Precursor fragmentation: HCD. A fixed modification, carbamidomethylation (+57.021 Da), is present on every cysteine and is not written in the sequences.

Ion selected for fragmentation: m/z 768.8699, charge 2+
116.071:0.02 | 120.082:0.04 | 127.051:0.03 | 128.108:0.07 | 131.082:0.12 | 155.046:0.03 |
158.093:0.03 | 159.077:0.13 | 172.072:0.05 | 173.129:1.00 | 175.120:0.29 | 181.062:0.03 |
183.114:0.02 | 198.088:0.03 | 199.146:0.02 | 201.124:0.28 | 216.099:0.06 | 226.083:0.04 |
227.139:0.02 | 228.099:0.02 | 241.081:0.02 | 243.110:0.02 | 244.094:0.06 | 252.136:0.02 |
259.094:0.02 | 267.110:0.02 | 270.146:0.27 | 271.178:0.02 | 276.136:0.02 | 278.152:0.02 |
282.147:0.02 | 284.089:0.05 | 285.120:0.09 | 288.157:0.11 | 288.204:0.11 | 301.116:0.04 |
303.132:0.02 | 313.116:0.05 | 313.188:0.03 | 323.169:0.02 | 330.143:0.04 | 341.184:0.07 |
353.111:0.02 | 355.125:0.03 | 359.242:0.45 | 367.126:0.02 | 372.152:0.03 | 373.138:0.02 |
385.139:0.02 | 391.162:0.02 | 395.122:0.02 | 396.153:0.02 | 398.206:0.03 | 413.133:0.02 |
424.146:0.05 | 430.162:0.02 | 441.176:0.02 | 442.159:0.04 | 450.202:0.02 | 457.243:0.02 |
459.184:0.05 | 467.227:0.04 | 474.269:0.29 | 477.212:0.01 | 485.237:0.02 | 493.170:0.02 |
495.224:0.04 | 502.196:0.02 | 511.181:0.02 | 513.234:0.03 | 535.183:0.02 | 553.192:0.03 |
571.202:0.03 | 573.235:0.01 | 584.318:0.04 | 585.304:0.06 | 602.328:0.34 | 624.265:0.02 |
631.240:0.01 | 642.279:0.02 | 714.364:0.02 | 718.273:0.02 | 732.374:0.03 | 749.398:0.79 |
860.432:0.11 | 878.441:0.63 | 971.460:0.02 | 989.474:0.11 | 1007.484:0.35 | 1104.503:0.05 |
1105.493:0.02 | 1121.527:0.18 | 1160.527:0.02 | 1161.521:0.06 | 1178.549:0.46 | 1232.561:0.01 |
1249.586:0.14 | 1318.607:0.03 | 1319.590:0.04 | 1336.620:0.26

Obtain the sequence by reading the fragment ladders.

Precursor m/z 768.8699, charge 2+, neutral mass 1535.725 Da.

For the y series, read from the C-terminus and start from water plus a proton (19.018):
y1 175.120: +156.102 = R
y2 288.204: +113.084 = L/I
y3 359.242: +71.038 = A
y4 474.269: +115.027 = D
y5 602.328: +128.059 = Q
y6 749.398: +147.070 = F
y7 878.441: +129.043 = E
y8 1007.484: +129.043 = E
y9 1121.527: +114.043 = N
y10 1178.549: +57.022 = G
y11 1249.586: +71.037 = A
y12 1336.620: +87.034 = S
Subtract the last y ion from the whole peptide (MH+): 200.11 = a gap, perhaps L/I + S, or T + V

Stepping through the b ions from the N-terminus, beginning from a proton (1.007):
b2 201.124: +200.117 = a gap, perhaps L/I + S, or T + V
b3 288.157: +87.033 = S

Putting the steps together: [200.117]SAGNEEFQDALR. This is not a full sequence. I and L are not distinguished.

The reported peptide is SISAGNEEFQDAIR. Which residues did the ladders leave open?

SI accounts for the 200.117 gap (calc. 200.116).
Calculated mass 1535.722 Da; observed 1535.725 Da.

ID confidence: very high, 99%
Annotation: 120.082 immonium F; 131.082 internal SA-28; 158.093 y1-17; 159.077 internal SA; 172.072 internal GN; 173.129 a2; 175.120 y1; 183.114 b2-18; 198.088 internal SAG-18; 201.124 b2; 216.099 internal SAG; 226.083 internal NE-18; 241.081 internal EE-18; 243.110 internal AGN; 244.094 internal NE; 259.094 internal EE; 270.146 b3-18; 271.178 y2-17; 276.136 internal FQ; 288.157 b3; 288.204 y2; 301.116 internal GNE; 330.143 internal SAGN; 341.184 b4-18; 355.125 internal NEE-18; 359.242 y3; 372.152 internal AGNE; 373.138 internal NEE; 391.162 internal FQD; 398.206 b5-18; 430.162 internal GNEE; 457.243 y4-17; 474.269 y4; 513.234 b6-17; 584.318 y5-18; 585.304 y5-17; 602.328 y5; 642.279 b7-17; 732.374 y6-17; 749.398 y6; 860.432 y7-18; 878.441 y7; 989.474 y8-18; 1007.484 y8; 1104.503 y9-17; 1121.527 y9; 1161.521 y10-17; 1178.549 y10; 1232.561 y11-17; 1249.586 y11; 1318.607 y12-18; 1319.590 y12-17; 1336.620 y12